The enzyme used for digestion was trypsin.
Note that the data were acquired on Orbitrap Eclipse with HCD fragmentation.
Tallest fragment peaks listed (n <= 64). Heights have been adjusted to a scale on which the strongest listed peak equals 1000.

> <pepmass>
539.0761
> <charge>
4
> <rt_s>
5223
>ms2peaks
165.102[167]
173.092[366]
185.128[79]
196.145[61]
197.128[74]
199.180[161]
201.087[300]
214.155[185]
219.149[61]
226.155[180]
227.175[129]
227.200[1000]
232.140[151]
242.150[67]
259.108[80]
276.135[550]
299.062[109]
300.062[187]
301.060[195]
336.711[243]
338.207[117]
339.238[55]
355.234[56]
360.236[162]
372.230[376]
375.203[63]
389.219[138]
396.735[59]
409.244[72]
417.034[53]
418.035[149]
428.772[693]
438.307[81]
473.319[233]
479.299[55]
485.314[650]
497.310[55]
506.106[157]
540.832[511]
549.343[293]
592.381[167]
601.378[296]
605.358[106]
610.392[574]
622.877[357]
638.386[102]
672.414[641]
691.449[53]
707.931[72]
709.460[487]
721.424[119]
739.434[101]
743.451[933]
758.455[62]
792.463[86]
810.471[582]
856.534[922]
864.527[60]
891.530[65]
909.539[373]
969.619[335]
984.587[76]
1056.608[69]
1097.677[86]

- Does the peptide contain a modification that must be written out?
  None to report.

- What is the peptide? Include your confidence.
  AEPKLVTAVFQILAAQLKGR [confident, 99%]

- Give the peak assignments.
  y2 +GR at 232.140 | y3 +K at 360.236 | y4 +L at 473.319 | y5 +Q at 601.378 | y6 +A at 672.414 | y6 2+ at 336.711 | y7 +A at 743.451 | y7 2+ at 372.230 | y8 +L at 856.534 | y8 2+ at 428.772 | y9 +I at 969.619 | y9 2+ at 485.314 | y10 +Q at 1097.677 | y10 2+ at 549.343 | y11 2+ +F at 622.877 | y13 2+ +AV at 707.931 | y14 2+ +T at 758.455 | y16 2+ +LV at 864.527 | b2 +AE at 201.087 | b6 at 638.386 | b7 +T at 739.434 | b8 +A at 810.471 | b9 +V at 909.539 | b10 +F at 1056.608 | y10-NH3 2+ at 540.832 | b7-H2O at 721.424 | b8-H2O at 792.463 | b8-H2O 2+ at 396.735 | b9-H2O at 891.530 | a2 at 173.092 | a6 at 610.392 | internal-LA at 185.128 | internal-IL-CO at 199.180 | internal-QI-CO at 214.155 | internal-PK at 226.155 | internal-IL at 227.175 | internal-QI at 242.150 | internal-FQ at 276.135 | internal-PKL at 339.238 | internal-QIL at 355.234 | internal-VFQ at 375.203 | internal-FQI at 389.219 | internal-PKLV at 438.307

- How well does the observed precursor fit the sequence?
  A theoretical m/z of 539.0756 puts the error at +1.0 ppm.

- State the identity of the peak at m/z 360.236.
  You are looking at y3 at m/z 360.236, which corresponds to the last 3 residues (KGR), charge 1+.

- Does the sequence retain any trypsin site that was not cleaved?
  Missed sites: 2, after K4 and K18.

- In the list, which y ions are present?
  y2, y3, y4, y5, y6, y7, y8, y9, y10, y11, y13, y14 and y16.